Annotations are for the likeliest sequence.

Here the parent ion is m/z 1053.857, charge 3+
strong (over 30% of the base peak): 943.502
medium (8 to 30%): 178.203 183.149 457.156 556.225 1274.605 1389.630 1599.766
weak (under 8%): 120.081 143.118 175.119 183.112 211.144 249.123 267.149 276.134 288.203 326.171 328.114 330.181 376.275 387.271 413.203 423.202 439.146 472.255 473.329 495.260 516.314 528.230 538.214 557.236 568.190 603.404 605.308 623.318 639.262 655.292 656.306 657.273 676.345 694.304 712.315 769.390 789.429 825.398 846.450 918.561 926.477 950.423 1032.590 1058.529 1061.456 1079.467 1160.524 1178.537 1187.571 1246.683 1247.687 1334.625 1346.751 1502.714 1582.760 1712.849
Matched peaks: y8 (943.502), y14 (1599.766), PDDEV internal (556.225), LP-CO internal (183.149), y11 (1274.605), y12 (1389.630), PDDE internal (457.156), PLD internal (326.171), y9 (1058.529), PLDSED internal (657.273), b3-H2O (330.181), F immonium (120.081), y5 (676.345), y7 (846.450), b9 (1079.467), y1 (175.119), LP internal (211.144), PDD internal (328.114), y8-NH3 (926.477), PGLC[Carbamidomethyl]EV internal (656.306), b5 (623.318), b10 (1178.537), y8++ (472.255), FFQ internal (423.202), y13 (1502.714), PDDEVV internal (655.292), FQ internal (276.134), PGLC[Carbamidomethyl]E internal (557.236), y10 (1187.571), y2 (288.203), y3 (387.271), TF internal (249.123), b4 (495.260), b5-H2O (605.308), PLDS internal (413.203), b9-H2O (1061.456), b2-H2O (183.112), b12 (1334.625), b10-H2O (1160.524), y4 (516.314), b8 (950.423), y6 (789.429), y15 (1712.849)
Best hit: VTFFQPDDEVVGILPLDSEDPGLC[Carbamidomethyl]EVIR, probability 0.99
Molecular formula: C141H219N33O47S
Calculated monoisotopic mass: 3158.5482 Da
Matched intensity: 82%
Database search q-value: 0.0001
Order not shown by the fragments: V1-F4, P6-D8, V11-G12

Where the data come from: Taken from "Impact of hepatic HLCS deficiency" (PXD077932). The sample under study is from Mus musculus. Sample conditions: run type: fraction series; material: liver; genotype: Hlcs floxed; time: 24 h fasted; tmt mix: eGFP-injected control and iCre-injected Hlcs liver knockout; fraction: 19. The digesting enzyme was trypsin. Instrument: Orbitrap Fusion Lumos (fragmentation by HCD).